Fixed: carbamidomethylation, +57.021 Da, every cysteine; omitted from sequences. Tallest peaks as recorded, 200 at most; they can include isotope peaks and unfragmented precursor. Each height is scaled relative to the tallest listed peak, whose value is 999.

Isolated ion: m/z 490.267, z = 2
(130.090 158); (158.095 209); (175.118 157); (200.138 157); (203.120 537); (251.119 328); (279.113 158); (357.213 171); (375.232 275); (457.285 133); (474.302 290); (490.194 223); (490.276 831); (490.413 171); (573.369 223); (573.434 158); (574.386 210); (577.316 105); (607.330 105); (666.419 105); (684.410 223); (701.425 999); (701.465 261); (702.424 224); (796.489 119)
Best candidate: FMQVVLSR
Probability: 0.90
Not ruled out: none in contention
Molecular formula: C44H74N12O11S | Calculated monoisotopic mass: 978.5321 Da | Share of listed intensity explained: 47% | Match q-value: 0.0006 | Taxon: Mus musculus | Observed mass: 978.519 Da
Fragment assignments: y1-17 (158.095) | y1 (175.118) | a2 (251.119) | b2 (279.113) | y3 (375.232) | y4 (474.302) | y5 (573.369) | y6-17 (684.410) | y6 (701.425) | y6 isotope (702.424)

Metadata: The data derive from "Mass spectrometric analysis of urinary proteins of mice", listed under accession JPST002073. Sample species: Mus musculus. Sample details: material: urine. Enzyme: trypsin. Instrument used: TripleTOF 5600.